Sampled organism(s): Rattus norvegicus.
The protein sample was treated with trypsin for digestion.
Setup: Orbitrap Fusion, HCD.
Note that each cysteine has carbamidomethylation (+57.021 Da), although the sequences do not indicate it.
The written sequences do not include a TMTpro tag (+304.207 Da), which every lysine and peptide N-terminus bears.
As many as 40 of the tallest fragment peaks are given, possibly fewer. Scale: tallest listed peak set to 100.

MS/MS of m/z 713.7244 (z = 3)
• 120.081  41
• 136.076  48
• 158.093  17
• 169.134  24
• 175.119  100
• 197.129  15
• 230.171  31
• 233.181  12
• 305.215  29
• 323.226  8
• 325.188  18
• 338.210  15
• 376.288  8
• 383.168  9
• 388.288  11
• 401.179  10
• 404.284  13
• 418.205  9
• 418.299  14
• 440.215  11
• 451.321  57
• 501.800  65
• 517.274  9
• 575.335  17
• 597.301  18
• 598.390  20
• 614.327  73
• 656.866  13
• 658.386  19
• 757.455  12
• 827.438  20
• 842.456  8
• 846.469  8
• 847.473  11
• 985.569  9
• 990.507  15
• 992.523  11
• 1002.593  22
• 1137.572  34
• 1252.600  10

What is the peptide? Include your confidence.
#1 VRDVLDFYNVPVQDR (99%)

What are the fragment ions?
175.119 = y1, 418.205 = y3, 517.274 = y4, 614.327 = y5, 827.438 = y7, 990.507 = y8, 1137.572 = y9, 1252.600 = y10, 404.284 = b1, 338.210 = b3++, 1002.593 = b6, 501.800 = b6++, 575.335 = b7++, 656.866 = b8++, 158.093 = y1-NH3, 401.179 = y3-NH3, 597.301 = y5-NH3, 658.386 = b3-NH3, 757.455 = b4-NH3, 985.569 = b6-NH3, 376.288 = a1, 169.134 = int. VP-CO, 197.129 = int. VP, 325.188 = int. PVQ, 440.215 = int. PVQD, 120.081 = imm(F), 136.076 = imm(Y), 305.215 = tag ion